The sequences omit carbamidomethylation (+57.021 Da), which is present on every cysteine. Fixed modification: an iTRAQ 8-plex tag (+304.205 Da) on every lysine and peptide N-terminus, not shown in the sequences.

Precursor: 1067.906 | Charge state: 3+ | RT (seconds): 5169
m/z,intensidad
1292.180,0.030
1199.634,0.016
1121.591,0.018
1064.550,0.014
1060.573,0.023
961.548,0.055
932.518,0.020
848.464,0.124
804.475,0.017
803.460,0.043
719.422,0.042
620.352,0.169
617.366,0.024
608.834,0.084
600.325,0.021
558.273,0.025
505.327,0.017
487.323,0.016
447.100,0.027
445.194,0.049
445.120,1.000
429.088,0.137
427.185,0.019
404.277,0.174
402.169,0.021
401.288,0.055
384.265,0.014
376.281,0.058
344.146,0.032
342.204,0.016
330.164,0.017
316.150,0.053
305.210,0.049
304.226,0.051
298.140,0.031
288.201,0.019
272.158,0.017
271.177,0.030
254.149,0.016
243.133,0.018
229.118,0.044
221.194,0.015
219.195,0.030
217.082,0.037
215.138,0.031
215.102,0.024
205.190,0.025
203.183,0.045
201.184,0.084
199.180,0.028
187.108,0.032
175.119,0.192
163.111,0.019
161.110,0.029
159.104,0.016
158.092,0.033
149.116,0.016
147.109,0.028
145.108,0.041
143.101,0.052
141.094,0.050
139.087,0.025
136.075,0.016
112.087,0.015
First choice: VTDVELITGLSFYQDRQESVSELLR
P(correct): 0.99
Next best: none close
Modified residues: only the fixed ones
Chemical formula: C134[13C]7H229N36[15N]O47
Calculated mass: 3200.6872 Da
Explained intensity: 44%
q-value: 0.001
Precursor neutral mass: 3200.696 Da
Peaks accounted for:
175.119  y1
288.201  y2
401.288  y3
617.366  y5
803.460  y7
932.518  y8
1060.573  y9
608.834  y10 2+
1064.550  y18 2+
404.277  b1
505.327  b2
620.352  b3
719.422  b4
848.464  b5
961.548  b6
158.092  y1-NH3
271.177  y2-NH3
384.265  y3-NH3
600.325  y5-NH3
1199.634  y10-NH3
487.323  b2-H2O
376.281  a1
254.149  internal ITG-H2O
272.158  internal ITG
298.140  internal TDV-H2O
316.150  internal TDV
330.164  internal SEL
342.204  internal VEL
344.146  internal DVE
445.194  internal TDVE
112.087  imm R-NH3
136.075  imm Y
305.210  tag ion
804.475  y7 isotope

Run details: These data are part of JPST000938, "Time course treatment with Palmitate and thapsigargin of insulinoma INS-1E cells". Sample: Rattus rattus. Sample details: material: INS-1E insulinoma cells; strain: INS-1E. Digest: trypsin. Fragmentation was carried out by HCD, with LTQ Orbitrap Velos as the instrument.